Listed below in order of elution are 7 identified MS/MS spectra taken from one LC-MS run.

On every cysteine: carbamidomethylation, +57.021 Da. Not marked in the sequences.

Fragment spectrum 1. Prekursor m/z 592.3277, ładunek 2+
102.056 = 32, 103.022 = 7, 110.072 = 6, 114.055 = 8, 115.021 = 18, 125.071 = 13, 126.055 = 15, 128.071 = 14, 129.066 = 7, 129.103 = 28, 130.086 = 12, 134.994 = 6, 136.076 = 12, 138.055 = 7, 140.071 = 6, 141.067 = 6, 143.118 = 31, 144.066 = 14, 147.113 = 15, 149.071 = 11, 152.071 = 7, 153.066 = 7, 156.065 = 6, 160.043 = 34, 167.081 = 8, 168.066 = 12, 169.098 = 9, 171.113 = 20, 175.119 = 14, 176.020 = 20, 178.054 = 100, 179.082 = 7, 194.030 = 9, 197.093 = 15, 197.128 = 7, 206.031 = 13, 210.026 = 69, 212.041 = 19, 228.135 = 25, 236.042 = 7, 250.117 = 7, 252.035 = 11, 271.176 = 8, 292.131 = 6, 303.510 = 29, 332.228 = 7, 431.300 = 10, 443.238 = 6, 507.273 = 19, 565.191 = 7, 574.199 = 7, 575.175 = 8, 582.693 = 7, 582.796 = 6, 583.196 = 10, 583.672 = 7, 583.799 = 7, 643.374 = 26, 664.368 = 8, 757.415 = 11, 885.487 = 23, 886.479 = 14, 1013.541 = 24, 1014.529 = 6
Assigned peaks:
147.113  y1
332.228  y3
431.300  y4
643.374  y6
757.415  y7
885.487  y9
443.238  y9^2
1013.541  y11
507.273  y11^2
171.113  b2
228.135  b3
129.103  y1-H2O
130.086  y1-NH3
143.118  a2
Peptide call: GLGAGANPDVGKK (prob. 0.99)
Modified residues: none; Calculated monoisotopic mass: 1182.6357 Da; Share of listed intensity explained: 27%; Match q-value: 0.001

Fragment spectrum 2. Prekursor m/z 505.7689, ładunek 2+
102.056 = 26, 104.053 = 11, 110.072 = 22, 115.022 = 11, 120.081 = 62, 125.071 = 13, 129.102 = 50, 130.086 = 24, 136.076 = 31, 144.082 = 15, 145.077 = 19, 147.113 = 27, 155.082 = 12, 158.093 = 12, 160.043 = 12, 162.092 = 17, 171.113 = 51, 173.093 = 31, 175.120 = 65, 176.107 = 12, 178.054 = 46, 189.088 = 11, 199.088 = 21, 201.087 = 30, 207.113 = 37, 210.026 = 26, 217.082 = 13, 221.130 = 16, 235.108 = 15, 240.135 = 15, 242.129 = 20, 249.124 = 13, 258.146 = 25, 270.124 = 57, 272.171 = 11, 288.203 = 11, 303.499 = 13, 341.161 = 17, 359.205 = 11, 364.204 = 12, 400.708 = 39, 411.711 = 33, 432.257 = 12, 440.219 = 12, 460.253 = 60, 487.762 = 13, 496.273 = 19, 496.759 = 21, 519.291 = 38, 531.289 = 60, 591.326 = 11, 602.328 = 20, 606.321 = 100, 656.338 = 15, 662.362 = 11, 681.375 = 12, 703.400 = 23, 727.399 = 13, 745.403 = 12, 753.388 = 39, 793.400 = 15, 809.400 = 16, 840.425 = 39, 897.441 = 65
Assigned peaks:
175.120  y1
432.257  y4
519.291  y5
606.321  y6
753.388  y7
840.425  y8
897.441  y9
171.113  b2
258.146  b3
158.093  y1-NH3
411.711  y8-H2O^2
440.219  y9-H2O^2
240.135  b3-H2O
496.759  parent-H2O^2
120.081  F immonium
Peptide call: LGSFSSSAVR (prob. 0.99)
Modified residues: none; Calculated monoisotopic mass: 1009.5193 Da; Share of listed intensity explained: 36%; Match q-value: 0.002

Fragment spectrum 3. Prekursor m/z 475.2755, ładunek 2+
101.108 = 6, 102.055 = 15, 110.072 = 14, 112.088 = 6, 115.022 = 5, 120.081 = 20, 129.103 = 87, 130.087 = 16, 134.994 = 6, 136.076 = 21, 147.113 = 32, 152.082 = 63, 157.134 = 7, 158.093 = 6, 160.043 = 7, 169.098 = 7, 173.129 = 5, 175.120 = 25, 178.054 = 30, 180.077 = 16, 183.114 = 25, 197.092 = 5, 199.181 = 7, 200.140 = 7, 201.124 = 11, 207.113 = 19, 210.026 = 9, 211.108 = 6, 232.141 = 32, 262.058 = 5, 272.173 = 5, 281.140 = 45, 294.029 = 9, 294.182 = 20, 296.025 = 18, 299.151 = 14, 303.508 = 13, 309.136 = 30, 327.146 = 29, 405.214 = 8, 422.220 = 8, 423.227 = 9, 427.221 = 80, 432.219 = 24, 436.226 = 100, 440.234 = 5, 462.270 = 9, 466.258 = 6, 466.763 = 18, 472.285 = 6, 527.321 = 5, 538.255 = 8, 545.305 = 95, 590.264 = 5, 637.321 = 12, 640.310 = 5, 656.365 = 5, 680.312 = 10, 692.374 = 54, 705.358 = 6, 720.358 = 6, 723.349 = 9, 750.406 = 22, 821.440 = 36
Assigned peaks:
147.113  y1
294.182  y2
423.227  y3
538.255  y4
637.321  y5
750.406  y6
821.440  y7
200.140  b2
527.321  b5
656.365  b6
129.103  y1-H2O
130.087  y1-NH3
405.214  y3-H2O
183.114  b2-NH3
101.108  a1
466.763  parent-NH3^2
102.055  E immonium
120.081  F immonium
Peptide call: KAIVDEFK (prob. 0.99)
Modified residues: none; Calculated monoisotopic mass: 948.5280 Da; Share of listed intensity explained: 28%; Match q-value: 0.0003

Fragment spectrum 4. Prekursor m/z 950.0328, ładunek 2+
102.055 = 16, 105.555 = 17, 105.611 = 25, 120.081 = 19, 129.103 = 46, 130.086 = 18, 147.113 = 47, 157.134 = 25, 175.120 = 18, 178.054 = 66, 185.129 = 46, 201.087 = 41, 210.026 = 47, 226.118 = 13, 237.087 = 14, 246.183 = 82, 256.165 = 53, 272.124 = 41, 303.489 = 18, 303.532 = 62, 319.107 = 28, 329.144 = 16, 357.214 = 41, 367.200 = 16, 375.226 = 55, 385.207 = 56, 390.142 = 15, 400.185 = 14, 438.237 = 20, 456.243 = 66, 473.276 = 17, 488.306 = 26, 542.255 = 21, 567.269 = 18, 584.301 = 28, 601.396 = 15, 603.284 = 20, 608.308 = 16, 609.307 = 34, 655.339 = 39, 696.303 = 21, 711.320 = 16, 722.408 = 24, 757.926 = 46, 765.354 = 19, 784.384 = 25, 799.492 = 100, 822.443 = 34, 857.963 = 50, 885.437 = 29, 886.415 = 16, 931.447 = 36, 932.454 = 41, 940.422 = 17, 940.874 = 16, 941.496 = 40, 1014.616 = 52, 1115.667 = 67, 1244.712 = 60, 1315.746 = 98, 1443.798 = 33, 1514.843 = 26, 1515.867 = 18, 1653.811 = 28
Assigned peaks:
147.113  y1
246.183  y2
375.226  y3
488.306  y4
601.396  y5
799.492  y7
1014.616  y9
1115.667  y10
1244.712  y11
1315.746  y12
1443.798  y13
722.408  y13^2
1514.843  y14
757.926  y14^2
822.443  y15^2
857.963  y16^2
185.129  b2
256.165  b3
385.207  b4
456.243  b5
584.301  b6
655.339  b7
784.384  b8
885.437  b9
129.103  y1-H2O
130.086  y1-NH3
357.214  y3-H2O
367.200  b4-H2O
438.237  b5-H2O
567.269  b6-NH3
157.134  a2
941.496  parent-NH3^2
201.087  int(AE)
272.124  int(AEA)
329.144  int(EAQ)
400.185  int(AEAQ)
102.055  E immonium
Peptide call: AIAEAQAETSKPTLIEVK (prob. 0.99)
Modified residues: none; Calculated monoisotopic mass: 1898.0361 Da; Share of listed intensity explained: 69%; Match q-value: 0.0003

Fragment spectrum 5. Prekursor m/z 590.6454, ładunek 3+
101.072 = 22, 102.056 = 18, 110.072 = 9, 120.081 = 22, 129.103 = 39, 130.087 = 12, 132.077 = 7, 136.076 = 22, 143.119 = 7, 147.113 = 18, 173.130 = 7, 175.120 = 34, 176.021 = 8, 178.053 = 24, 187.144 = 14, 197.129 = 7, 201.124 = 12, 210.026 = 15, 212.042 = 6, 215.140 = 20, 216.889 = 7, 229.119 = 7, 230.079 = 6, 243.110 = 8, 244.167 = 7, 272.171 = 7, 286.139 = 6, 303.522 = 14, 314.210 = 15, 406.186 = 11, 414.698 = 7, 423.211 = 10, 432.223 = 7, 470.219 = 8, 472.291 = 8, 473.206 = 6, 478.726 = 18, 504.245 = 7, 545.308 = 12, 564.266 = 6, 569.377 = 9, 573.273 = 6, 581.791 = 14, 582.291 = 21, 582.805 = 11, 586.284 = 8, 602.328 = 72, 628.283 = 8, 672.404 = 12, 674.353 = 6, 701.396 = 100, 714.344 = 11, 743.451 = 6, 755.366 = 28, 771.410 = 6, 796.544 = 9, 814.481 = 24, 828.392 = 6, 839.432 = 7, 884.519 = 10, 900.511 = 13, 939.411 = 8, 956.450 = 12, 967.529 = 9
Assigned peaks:
175.120  y1
432.223  y3
545.308  y4
602.328  y5
701.396  y6
814.481  y7
230.079  b2
473.206  b4
586.284  b5
714.344  b6
828.392  b7
414.698  b7^2
956.450  b8
478.726  b8^2
406.186  b7-NH3^2
939.411  b8-NH3
470.219  b8-NH3^2
101.072  Q immonium
102.056  E immonium
Peptide call: DNKDLQNQIVGLQER (prob. 0.99)
Modified residues: none; Calculated monoisotopic mass: 1768.9068 Da; Share of listed intensity explained: 43%; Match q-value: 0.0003

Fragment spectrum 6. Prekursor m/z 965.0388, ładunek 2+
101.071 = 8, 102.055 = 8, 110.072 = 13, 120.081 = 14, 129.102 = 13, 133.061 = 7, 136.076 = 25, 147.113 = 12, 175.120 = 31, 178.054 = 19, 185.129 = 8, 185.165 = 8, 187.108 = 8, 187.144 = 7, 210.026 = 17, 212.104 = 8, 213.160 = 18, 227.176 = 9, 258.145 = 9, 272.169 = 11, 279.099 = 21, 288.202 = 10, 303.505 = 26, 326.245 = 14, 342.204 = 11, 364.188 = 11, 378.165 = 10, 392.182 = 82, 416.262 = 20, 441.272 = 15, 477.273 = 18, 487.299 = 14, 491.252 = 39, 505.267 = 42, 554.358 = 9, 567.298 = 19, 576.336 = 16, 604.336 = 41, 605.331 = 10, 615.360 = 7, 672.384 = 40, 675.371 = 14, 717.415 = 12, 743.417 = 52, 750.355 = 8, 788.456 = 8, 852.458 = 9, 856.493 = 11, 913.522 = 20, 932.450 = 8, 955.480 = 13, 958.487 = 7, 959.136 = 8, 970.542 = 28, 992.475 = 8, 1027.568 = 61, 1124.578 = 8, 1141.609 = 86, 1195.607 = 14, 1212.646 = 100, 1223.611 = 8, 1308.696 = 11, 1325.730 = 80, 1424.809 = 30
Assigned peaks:
175.120  y1
288.202  y2
416.262  y4
487.299  y5
615.360  y6
672.384  y7
743.417  y8
856.493  y9
913.522  y10
970.542  y11
1027.568  y12
1141.609  y13
1212.646  y14
1325.730  y15
1424.809  y16
279.099  b2
392.182  b3
505.267  b4
604.336  b5
717.415  b6
788.456  b7
1124.578  y13-NH3
1195.607  y14-NH3
1308.696  y15-NH3
364.188  a3
477.273  a4
576.336  a5
185.129  int(LA)
185.165  int(IV-CO)
213.160  int(IV)
227.176  int(II)
326.245  int(IIV)
342.204  int(DII)
441.272  int(DIIV)
101.071  Q immonium
136.076  Y immonium
Peptide call: YDIIVLANGGGIAGQAGAIR (prob. 0.99)
Modified residues: none; Calculated monoisotopic mass: 1928.0480 Da; Share of listed intensity explained: 74%; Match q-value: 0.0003

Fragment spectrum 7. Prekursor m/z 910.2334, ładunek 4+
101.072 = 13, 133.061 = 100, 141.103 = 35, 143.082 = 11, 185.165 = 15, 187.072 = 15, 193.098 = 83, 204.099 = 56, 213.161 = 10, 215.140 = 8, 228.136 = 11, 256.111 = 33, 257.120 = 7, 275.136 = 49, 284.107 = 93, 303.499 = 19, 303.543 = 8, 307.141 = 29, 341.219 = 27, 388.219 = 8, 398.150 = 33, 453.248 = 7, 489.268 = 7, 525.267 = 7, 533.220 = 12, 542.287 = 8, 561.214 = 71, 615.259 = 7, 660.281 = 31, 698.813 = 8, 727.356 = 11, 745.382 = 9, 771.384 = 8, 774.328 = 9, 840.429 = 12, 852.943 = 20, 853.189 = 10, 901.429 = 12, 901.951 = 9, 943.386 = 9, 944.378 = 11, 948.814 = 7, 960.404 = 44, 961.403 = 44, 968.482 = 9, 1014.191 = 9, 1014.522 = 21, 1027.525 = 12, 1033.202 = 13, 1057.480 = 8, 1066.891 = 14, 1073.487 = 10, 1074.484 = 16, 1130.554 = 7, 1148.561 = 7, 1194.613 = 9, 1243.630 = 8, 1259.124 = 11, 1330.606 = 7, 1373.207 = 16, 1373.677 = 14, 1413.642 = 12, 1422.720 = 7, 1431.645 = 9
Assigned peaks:
727.356  y6
840.429  y7
968.482  y8
852.943  y15^2
1194.613  y21^2
1259.124  y22^2
1373.207  y24^2
1422.720  y25^2
948.814  y25^3
1014.191  y27^3
1033.202  y28^3
1066.891  y29^3
213.161  b2
341.219  b3
1243.630  b23^2
901.951  b17-H2O^2
185.165  a2
101.072  Q immonium
1014.522  y27^3 isotope
Peptide call: IVQVTGPVVDIEFDNGHLPDILNAIQIHQTGER (prob. 0.90)
Modified residues: none; Calculated monoisotopic mass: 3636.8900 Da; Share of listed intensity explained: 19%; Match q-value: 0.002

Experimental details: The sample is from Cohnella sp. Culture supernatants in LDS buffer, short NuPAGE run, in-gel trypsin digestion; nanoLC C18 110 min gradient on Q Exactive HF-X, positive DDA HCD; MaxQuant LFQ. Sample conditions: strain: 56 VKM B-36720; genome: JAZDQE000000000; material: culture supernatant (secretome); extract: in-gel tryptic digest. Protease: trypsin. For these spectra the fragmentation method was HCD.